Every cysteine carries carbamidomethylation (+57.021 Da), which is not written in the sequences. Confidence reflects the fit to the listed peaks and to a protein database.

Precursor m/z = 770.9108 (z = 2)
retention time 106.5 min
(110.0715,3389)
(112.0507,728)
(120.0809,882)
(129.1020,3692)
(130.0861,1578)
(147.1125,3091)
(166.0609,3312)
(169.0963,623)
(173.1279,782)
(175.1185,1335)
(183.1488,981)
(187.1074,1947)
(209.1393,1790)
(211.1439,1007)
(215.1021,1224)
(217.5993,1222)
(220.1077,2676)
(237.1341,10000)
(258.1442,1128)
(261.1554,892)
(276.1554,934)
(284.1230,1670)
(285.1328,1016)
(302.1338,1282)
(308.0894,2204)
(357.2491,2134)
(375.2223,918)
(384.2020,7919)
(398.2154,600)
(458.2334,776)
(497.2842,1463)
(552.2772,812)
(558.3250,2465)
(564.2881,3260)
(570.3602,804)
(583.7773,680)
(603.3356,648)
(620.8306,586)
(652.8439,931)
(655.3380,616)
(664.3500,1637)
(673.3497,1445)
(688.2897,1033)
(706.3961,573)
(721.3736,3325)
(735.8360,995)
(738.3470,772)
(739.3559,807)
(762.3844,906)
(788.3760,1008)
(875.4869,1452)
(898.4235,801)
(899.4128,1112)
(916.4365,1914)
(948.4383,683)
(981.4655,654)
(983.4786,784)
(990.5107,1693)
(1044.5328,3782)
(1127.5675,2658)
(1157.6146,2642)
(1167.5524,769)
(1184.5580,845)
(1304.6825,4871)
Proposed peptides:
  VHFIKQDDGGSPIK - near certain, 99%
PTMs: none; Formula: C69H109N19O21; Calculated mass: 1539.8045 Da; Mass error: +1.6 ppm; Matched intensity: 59%; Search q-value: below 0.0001; From protein: Neural cell adhesion molecule 1a isoform X1 (ncam1a, A0AB32TEP5); Protein's organism: Danio rerio; Order not fixed by the main ion series: G9-S11, P12-I13
Identified fragments: {"b2": 237.1341, "b3": 384.2020, "y12": 1304.6825, "y10": 1044.5328, "y1-18": 129.1020, "Imm-H": 110.0715, "y13^2+": 721.3736, "y1": 147.1125, "y11": 1157.6146, "y6": 558.3250, "y3": 357.2491, "y9": 916.4365, "a2": 209.1393, "y1-17": 130.0861, "b4": 497.2842, "y7": 673.3497, "y9-17": 899.4128, "int. HF": 285.1328, "y8": 788.3760, "int. PI": 211.1439, "int. PI-28": 183.1488, "y12^2+": 652.8439, "Imm-F": 120.0809, "b11": 1184.5580, "y9-18": 898.4235, "b11-18^2+": 583.7773, "y7-18": 655.3380, "int. HFI": 398.2154}

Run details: The sample derives from Danio rerio. Recorded for this sample: material: whole brain homogenate. The proteins had been digested by trypsin. Which instrument? Q Exactive.